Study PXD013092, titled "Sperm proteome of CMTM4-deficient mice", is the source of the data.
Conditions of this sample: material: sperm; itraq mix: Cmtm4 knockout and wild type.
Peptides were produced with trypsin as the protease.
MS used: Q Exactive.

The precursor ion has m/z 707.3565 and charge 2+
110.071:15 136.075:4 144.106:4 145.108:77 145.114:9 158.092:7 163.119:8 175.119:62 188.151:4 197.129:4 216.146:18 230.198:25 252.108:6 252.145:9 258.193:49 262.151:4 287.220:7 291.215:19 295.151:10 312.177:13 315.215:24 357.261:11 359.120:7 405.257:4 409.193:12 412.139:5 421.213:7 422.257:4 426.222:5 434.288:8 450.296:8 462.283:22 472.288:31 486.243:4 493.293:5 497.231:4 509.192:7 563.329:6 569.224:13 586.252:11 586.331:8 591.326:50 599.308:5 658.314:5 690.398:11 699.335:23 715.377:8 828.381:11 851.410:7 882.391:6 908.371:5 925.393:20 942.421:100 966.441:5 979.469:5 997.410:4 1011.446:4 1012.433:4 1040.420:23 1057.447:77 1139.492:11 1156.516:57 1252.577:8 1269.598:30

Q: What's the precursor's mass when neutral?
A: A neutral mass of 1412.698 Da follows from (m/z − 1.00728) × 2.

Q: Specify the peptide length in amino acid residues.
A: The peptide is 10 residues long.

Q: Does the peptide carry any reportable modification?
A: Yes. What should be reported: an iTRAQ 4-plex tag on the N-terminus, deamidation on N3 and carbamidomethylation on C7.

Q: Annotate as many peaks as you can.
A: 175.119 is y1; 312.177 is y2; 426.222 is y3; 586.252 is y4; 699.335 is y5; 828.381 is y6; 942.421 is y7; 1057.447 is y8; 1156.516 is y9; 258.193 is b1; 357.261 is b2; 472.288 is b3; 586.331 is b4; 715.377 is b5; 158.092 is y1-NH3; 295.151 is y2-NH3; 409.193 is y3-NH3; 569.224 is y4-NH3; 925.393 is y7-NH3; 1040.420 is y8-NH3; 1139.492 is y9-NH3; 230.198 is a1; 252.108 is NH internal; 359.120 is N(deam)NE internal; 412.139 is C(cam)NH internal; 110.071 is Imm-H; 145.108 is tag ion

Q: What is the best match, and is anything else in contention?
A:
#1 (itraq4)-IVN(deam)NEIC(cam)NHR (prob. 99%)

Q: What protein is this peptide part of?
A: Serine protease 46 (Prss46, Q5M8S2), residues 191 to 200.

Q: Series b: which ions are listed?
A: b1, b2, b3, b4 and b5.

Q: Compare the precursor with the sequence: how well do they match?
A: The calculated m/z comes out at 707.3549, for an error of +2.3 ppm.